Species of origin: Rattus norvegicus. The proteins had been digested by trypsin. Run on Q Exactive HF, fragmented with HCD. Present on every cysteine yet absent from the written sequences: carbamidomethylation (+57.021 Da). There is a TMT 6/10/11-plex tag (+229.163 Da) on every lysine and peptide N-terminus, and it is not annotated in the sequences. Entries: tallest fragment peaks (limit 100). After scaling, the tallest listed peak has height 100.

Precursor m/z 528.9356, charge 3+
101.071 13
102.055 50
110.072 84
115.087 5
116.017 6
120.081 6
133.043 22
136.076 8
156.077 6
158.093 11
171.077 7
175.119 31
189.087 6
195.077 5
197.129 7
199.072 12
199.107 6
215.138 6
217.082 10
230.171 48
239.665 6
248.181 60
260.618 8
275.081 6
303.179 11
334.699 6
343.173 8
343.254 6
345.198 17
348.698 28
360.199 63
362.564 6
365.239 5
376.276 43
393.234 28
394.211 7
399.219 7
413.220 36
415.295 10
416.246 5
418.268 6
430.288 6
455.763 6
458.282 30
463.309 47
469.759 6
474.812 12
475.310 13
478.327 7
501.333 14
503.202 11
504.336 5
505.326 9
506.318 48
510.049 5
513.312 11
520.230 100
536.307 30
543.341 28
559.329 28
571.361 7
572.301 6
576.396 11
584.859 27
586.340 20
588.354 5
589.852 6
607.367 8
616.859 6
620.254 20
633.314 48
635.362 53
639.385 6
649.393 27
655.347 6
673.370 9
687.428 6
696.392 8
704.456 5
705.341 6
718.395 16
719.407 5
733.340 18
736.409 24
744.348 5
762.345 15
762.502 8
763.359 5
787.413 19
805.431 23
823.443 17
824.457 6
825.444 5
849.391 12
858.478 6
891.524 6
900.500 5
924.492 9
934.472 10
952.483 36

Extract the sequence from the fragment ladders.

The 3+ precursor ion, m/z 528.9356, has neutral mass 1583.785 Da.

y ions read from the C-terminal end; the starting point is water plus a proton (19.018):
y1 175.119: +156.101 = R
y 303.179: +128.060 = perhaps Q, or A + G (order unknown)
y 360.199: +57.020 = G
y 520.230: +160.031 = C(+57.02)
y 633.314: +113.084 = L/I
y 849.391: +216.077 = perhaps D + T, or E + S (order unknown)
MH+ - last y ion: 735.40 = a gap of unknown composition

The b series is read from the N-terminus and starts from a proton (1.007):
b1 393.234: +392.227 = Y with the terminal +229.16
b2 506.318: +113.084 = L/I
b3 635.362: +129.044 = E
b4 736.409: +101.047 = T
b5 823.443: +87.034 = S
b6 952.483: +129.040 = E

Partial sequence: YLETSELCG[128.060 Da]R. L = Leu or Ile.

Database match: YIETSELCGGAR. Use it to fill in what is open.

The gap of 128.060 is GA, calculated 128.059.
Whole peptide: calculated 1583.782 Da, measured 1583.785.

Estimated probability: 99%
Annotated peaks: 520.23: y5 | 360.20: y4 | 635.36: b3 | 102.06: imm(E) | 230.17: intact tag | 633.31: y6 | 506.32: b2 | 952.48: b6 | 175.12: y1 | 393.23: b1 | 736.41: b4 | 805.43: b5-H2O | 133.04: imm(C(cam)) | 823.44: b5 | 718.40: b4-H2O | 849.39: y8 | 303.18: y3 | 503.20: y5-NH3 | 158.09: y1-NH3 | 934.47: b6-H2O | 924.49: a6 | 607.37: a3 | 343.17: y4-NH3 | 260.62: y5 2+ | 136.08: imm(Y) | 478.33: a2 | 275.08: int(CGG) | 744.35: y7-H2O | 365.24: a1